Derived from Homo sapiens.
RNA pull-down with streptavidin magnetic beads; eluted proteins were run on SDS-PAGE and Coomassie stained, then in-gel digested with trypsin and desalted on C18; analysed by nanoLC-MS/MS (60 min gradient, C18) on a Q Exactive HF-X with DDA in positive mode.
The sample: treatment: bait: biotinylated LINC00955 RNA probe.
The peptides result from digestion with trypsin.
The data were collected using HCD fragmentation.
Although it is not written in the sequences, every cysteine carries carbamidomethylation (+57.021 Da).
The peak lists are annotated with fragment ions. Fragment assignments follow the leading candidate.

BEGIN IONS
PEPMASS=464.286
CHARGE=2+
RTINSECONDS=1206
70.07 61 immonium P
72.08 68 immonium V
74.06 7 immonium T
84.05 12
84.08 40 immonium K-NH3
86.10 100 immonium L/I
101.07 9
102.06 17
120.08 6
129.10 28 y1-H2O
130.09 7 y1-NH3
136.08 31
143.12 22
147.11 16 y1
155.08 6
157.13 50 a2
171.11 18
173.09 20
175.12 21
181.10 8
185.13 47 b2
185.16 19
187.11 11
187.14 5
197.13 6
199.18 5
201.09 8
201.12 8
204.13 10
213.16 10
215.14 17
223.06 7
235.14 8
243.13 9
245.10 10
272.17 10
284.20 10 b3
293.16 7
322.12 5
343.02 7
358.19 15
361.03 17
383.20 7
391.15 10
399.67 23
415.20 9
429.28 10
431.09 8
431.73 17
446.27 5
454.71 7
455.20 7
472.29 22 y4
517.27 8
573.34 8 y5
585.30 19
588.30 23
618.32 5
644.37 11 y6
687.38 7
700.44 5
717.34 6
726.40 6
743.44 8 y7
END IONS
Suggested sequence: ALVATPGK[Carbamyl]K
How sure: 0.90
Modifications: carbamylation on K8 | Chemical formula: C41H74N12O12 | Intensity explained: 47% | Cleavages seen: 5 of 8 | From protein: Nucleolin (NCL, P19338) | Position in protein: 117-125